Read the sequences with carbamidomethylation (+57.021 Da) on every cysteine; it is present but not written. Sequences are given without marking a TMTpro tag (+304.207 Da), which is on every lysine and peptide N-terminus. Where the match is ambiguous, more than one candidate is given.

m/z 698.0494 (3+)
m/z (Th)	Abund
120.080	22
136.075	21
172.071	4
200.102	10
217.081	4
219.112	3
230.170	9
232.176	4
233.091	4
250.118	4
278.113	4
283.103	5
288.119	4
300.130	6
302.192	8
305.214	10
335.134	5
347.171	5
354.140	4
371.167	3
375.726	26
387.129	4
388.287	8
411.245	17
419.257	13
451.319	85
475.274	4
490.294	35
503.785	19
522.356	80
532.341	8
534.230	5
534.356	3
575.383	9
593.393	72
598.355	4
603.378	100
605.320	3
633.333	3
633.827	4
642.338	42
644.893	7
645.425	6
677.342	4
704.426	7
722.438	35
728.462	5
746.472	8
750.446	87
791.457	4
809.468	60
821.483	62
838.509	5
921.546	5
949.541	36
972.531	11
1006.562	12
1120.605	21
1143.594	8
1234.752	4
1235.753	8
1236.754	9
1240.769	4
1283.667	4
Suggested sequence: NALFAQGNYSEAAK, 0.99
Calculated mass: 2091.1246 Da | Mass error: +0.8 ppm | Share of listed intensity explained: 78% | Backbone bonds with an ion: 13 of 13 | From protein: Clathrin heavy chain 1 (CLTC, Q00610) | Protein positions: 369-382
Fragment ions:
120.08: immonium F
136.08: immonium Y
172.07: internal-GN
200.10: internal-AQ
217.08: internal-SE
219.11: internal-FA
250.12: internal-NY-CO
278.11: internal-NY
288.12: internal-SEA
300.13: internal-QGN
305.21: intact tag
335.13: internal-GNY
347.17: internal-FAQ
371.17: internal-AQGN
419.26: b1
451.32: y1
490.29: b2
522.36: y2
575.38: a3
593.39: y3
603.38: b3
704.43: y4-H2O
722.44: y4
750.45: b4
791.46: y5-H2O
809.47: y5
821.48: b5
921.55: a6
949.54: b6
972.53: y6
1006.56: b7
1120.61: b8
1143.59: y8
1283.67: b9

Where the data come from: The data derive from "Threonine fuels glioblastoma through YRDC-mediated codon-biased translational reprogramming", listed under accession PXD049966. In terms of species, the sample is from Homo sapiens. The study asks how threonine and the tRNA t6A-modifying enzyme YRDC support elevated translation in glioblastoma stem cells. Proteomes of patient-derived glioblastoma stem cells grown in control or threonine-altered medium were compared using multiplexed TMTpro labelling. Conditions of this sample: strain: GSC456; material: glioblastoma stem cells; health: glioblastoma; fraction: 04. The proteins had been digested by trypsin. The instrument was Orbitrap Fusion Lumos, and the fragmentation method was HCD.